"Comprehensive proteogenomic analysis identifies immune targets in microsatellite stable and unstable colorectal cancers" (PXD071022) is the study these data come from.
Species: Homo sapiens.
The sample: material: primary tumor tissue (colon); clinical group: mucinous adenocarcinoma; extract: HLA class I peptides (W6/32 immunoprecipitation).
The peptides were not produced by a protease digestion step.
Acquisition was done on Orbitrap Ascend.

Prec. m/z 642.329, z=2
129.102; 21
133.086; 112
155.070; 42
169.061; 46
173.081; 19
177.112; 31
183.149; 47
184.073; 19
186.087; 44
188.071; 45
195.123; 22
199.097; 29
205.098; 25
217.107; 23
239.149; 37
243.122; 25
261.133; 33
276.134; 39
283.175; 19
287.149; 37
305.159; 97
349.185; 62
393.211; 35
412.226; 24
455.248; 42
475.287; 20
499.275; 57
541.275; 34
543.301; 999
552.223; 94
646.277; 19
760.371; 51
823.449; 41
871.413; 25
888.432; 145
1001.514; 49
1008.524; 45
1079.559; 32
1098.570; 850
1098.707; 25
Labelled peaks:
  205.10 y1 +W
  276.13 y2 +A
  760.37 y6
  888.43 y7 +Q
  1001.51 y8 +L
  1098.57 y9 +P
  186.09 b2 +GQ
  1008.52 b9
  1079.56 b10 +A
  871.41 y7-NH3
  541.28 y9-NH3^2+
  169.06 b2-NH3
Proposed sequence: GQPLQERAQAW
Conf.: secure
Matched intensity: 40%
Bond coverage: 6 of 10
Source protein: Apolipoprotein E (APOE, P02649)
Neutral mass: 1282.643 Da